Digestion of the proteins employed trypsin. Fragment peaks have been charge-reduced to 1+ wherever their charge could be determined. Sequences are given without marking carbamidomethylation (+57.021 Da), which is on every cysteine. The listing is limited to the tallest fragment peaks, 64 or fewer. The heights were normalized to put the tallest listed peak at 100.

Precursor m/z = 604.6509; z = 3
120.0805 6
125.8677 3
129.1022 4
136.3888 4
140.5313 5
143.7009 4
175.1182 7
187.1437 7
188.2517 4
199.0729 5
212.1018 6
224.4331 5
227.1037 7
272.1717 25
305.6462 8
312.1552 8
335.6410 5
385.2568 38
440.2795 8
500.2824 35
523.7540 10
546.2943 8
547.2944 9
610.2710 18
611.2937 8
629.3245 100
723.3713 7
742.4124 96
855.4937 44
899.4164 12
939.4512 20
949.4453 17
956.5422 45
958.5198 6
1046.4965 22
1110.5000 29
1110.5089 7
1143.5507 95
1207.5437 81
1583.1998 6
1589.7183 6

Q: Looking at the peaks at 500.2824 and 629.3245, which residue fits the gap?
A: The spacing comes out at 129.0421. That corresponds to glutamate (E), residue mass 129.0426.

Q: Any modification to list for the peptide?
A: No.

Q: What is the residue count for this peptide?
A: Length: 16 residues.

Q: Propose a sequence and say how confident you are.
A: {"ESLPESNVTLIEDLPR": "secure, 99%"}

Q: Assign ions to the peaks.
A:
  175.1182 y1+
  199.0729 b2-H2O+
  227.1037 internal-PE
  272.1717 y2+
  312.1552 b3-H2O+
  385.2568 y3+
  500.2824 y4+
  629.3245 y5+
  742.4124 y6+
  855.4937 y7+
  956.5422 y8+

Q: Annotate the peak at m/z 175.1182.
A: The identity of the m/z 175.1182 peak is y1+: the last residue (R), charge 1+.

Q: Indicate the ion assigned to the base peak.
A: The signal at m/z 629.3245 is annotated y5+: the last 5 residues (EDLPR), charge 1+.

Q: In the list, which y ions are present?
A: y1, y2, y3, y4, y5, y6, y7 and y8.

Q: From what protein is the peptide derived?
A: LOW QUALITY PROTEIN: uncharacterized protein LOC126911843 (LOC126911843, A0A9R0F2H8, Spodoptera frugiperda), residues 921 to 936 (not unique: other genes encoding it, 4).